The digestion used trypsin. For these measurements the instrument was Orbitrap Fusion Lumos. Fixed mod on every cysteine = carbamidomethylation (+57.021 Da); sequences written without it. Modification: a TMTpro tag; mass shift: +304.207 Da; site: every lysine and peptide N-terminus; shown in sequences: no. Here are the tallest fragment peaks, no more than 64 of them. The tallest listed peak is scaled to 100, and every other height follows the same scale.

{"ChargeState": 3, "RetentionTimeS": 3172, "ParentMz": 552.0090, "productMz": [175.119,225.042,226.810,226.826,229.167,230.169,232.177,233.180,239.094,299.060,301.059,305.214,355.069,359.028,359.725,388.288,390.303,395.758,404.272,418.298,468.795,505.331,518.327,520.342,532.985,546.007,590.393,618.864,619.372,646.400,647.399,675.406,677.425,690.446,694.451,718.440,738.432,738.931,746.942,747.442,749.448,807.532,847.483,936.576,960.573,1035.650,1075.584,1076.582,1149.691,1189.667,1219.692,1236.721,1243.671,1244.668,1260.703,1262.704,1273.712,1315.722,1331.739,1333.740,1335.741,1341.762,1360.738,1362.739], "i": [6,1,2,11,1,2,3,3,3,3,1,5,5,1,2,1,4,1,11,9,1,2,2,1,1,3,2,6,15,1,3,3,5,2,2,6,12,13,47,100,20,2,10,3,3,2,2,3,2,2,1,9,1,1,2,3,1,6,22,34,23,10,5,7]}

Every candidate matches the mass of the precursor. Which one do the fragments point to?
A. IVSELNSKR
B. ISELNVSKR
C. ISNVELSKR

C, i.e. ISNVELSKR. How many b and y ions does each candidate match? 6 for A, 8 for B and 17 for C.

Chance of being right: 99%
Identified fragments:
b3: 619.37
y4++: 404.27
b5: 847.48
b1: 418.30
y8: 1236.72
b4: 718.44
y1: 175.12
y8++: 618.86
y3-NH3: 677.43
cleaved tag: 305.21
a1: 390.30
y5: 936.58
p-H2O+++: 546.01
b6: 960.57
y4: 807.53
y3: 694.45
b2: 505.33
y2-NH3: 590.39
y7: 1149.69
y6++: 518.33
y6: 1035.65
a4: 690.45
y8-NH3: 1219.69
y4-NH3++: 395.76
y5++: 468.80